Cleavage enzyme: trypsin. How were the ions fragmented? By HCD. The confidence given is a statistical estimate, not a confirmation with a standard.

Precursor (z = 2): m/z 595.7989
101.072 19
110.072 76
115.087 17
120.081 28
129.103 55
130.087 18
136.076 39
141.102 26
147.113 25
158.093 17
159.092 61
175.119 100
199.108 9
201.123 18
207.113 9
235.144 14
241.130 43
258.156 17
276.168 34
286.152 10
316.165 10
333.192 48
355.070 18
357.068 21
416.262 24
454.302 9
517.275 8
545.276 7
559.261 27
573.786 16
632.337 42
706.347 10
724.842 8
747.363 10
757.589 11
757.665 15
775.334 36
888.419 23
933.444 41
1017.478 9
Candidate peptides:
1. TRWDSELQR (0.99)
PTMs: none
Molecular formula: C50H79N17O17
Mass error: -0.6 ppm
Cleavages seen: 7 of 8
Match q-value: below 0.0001
Precursor neutral mass: 1189.583 Da
Order not shown by the fragments: S5-E6
Peak labels:
| m/z | ion |
|---|---|
| 175.12 | y1+ |
| 159.09 | Imm-W |
| 241.13 | b2-NH3+ |
| 632.34 | y5+ |
| 933.44 | y7+ |
| 775.33 | b6+ |
| 559.26 | b4+ |
| 416.26 | y3+ |
| 888.42 | b7+ |
| 101.07 | Imm-Q |
| 158.09 | y1-NH3+ |
| 258.16 | b2+ |
| 286.15 | y2-NH3+ |
| 747.36 | y6+ |
| 545.28 | y8++ |